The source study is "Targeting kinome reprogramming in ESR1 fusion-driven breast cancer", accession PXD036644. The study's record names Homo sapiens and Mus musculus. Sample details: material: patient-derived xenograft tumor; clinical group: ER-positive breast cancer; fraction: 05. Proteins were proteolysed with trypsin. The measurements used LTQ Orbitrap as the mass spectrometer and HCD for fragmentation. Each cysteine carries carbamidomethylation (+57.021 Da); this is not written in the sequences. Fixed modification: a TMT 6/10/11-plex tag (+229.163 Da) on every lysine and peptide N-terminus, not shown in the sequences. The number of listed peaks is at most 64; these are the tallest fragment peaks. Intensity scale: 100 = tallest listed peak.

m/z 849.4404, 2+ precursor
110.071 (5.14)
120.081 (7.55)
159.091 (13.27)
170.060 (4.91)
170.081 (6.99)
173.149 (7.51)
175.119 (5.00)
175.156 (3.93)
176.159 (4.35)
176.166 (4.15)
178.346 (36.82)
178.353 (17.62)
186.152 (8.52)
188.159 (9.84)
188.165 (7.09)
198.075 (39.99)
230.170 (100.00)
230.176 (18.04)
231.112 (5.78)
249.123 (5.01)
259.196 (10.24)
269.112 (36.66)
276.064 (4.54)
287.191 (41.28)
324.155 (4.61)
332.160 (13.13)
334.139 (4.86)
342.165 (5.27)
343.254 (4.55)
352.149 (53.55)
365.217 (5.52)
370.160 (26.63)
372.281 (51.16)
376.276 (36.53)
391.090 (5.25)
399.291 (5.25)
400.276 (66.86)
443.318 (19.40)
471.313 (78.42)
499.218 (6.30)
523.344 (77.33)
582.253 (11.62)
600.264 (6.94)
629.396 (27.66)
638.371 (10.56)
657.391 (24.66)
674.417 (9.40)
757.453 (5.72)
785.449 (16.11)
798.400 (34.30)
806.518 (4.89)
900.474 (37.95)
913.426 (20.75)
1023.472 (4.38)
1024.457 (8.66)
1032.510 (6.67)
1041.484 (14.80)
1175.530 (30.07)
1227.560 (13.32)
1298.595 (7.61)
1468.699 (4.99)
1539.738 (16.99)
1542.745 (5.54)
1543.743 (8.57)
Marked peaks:
376.276  y(1)
523.344  y(2)
638.371  y(3)
798.400  y(4)
913.426  y(5)
1041.484  y(6)
1227.560  y(7)
1298.595  y(8)
287.191  b(1)
400.276  b(2)
471.313  b(3)
657.391  b(4)
785.449  b(5)
900.474  b(6)
1175.530  b(8)
1023.472  y(6)-H2O
1024.457  y(6)-NH3
259.196  a(1)
372.281  a(2)
443.318  a(3)
629.396  a(4)
757.453  a(5)
276.064  int(DC)
391.090  int(DCD)
120.081  immonium F
159.091  immonium W
230.170  tag ion
Peptide: GLAWQDCDFK (prob. 99%)
Elemental formula: C71[13C]8H118N16[15N]2O21S | Calculated monoisotopic mass: 1696.8649 Da | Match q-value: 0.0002 | Order not fixed by the main ion series: none